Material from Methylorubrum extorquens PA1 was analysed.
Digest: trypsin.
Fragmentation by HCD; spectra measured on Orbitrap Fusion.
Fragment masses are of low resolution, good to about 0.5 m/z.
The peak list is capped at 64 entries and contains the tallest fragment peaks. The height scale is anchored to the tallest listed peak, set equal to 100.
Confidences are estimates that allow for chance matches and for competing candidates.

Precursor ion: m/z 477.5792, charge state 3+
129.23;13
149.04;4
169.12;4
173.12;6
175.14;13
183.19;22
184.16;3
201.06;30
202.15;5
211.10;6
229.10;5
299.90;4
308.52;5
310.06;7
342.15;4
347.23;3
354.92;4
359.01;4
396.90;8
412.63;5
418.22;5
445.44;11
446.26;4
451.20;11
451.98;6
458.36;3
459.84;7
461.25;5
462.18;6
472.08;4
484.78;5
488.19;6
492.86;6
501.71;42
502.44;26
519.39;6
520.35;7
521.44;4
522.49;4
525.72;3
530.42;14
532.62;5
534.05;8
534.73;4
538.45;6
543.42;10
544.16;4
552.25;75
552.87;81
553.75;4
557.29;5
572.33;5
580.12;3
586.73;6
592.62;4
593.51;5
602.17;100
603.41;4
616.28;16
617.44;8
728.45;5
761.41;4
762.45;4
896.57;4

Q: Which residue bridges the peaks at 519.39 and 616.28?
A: A residue mass of 97.05, that of proline (P), matches the observed gap of 96.89.

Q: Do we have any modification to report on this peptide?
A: No, none to report.

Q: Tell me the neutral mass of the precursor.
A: A neutral mass of 1429.716 Da follows from (m/z − 1.00728) × 3.

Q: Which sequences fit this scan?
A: EVVTTREPGGTER (prob. 99%)

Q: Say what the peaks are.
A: 175.14 y1, 201.06 a2, 211.10 b2-H2O, 229.10 b2, 451.20 y8++, 462.18 y4, 501.71 y9++, 519.39 y5, 530.42 b5, 543.42 y10-H2O++, 552.25 y10++, 602.17 y11++, 616.28 y6, 617.44 y6 isotope

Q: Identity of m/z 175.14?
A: Peak m/z 175.14 -> y1: the last residue (R), charge 1+.

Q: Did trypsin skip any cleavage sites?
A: Cleavage was missed after R6, for a total of 1.